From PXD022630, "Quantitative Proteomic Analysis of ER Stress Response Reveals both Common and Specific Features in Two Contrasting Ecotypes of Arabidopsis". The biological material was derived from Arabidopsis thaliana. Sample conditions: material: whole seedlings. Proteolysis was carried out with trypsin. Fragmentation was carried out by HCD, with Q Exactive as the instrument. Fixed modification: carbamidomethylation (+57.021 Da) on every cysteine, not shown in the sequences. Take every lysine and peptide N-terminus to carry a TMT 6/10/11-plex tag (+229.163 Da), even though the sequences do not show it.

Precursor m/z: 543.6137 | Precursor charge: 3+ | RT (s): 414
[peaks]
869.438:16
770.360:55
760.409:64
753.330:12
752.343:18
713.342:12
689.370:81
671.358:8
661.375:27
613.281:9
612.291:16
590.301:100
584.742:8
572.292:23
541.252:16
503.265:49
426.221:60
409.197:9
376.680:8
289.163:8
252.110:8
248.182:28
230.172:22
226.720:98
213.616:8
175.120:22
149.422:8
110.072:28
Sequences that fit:
- ASDSVAVGTADHNR, 90%
Modified residues: only the fixed ones | Chemical formula: C63[13C]4H110N21[15N]O25 | Theoretical neutral mass: 1627.8117 Da | Error: +4.6 ppm | Matched intensity: 82% | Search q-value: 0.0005 | Observed mass: 1627.819 Da | Peptide ends: one end was not made by the enzyme | Residues the ladder does not order: A1-D3
Explained peaks: 175.120 = y1, 289.163 = y2, 426.221 = y3, 213.616 = y3 2+, 541.252 = y4, 612.291 = y5, 713.342 = y6, 770.360 = y7, 869.438 = y8, 503.265 = b3, 590.301 = b4, 689.370 = b5, 760.409 = b6, 409.197 = y3-NH3, 752.343 = y7-H2O, 753.330 = y7-NH3, 376.680 = y7-H2O 2+, 572.292 = b4-H2O, 671.358 = b5-H2O, 661.375 = a5, 252.110 = int HN, 110.072 = Imm-H, 230.172 = tag ion